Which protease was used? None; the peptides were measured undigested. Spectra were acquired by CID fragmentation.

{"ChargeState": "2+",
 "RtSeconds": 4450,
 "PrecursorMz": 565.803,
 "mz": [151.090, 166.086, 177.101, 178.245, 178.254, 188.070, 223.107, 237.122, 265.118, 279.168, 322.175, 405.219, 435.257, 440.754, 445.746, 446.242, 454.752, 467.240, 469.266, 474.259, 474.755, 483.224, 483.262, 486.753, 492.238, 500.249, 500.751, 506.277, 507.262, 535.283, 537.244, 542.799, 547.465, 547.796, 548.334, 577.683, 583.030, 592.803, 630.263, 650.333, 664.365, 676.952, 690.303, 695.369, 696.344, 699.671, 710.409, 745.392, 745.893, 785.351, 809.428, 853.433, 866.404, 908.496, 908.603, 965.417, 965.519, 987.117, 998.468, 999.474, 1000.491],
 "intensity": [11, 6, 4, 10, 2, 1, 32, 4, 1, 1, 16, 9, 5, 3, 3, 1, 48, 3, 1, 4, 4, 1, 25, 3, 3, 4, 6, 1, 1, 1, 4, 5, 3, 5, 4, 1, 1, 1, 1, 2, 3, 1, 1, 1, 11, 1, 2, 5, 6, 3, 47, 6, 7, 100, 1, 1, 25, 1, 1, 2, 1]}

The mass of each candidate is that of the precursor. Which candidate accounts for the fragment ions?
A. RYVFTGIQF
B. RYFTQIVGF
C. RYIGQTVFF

B, sequence RYFTQIVGF.

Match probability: 0.99
Assignments: {"166.086": "y1", "223.107": "y2", "322.175": "y3", "405.219": "b6++", "435.257": "y4", "445.746": "b7-H2O++", "446.242": "b7-NH3++", "454.752": "b7++", "467.240": "b3", "474.259": "b8-H2O++", "483.262": "b8++", "664.365": "y6", "696.344": "b5", "809.428": "b6", "908.496": "b7", "965.519": "b8"}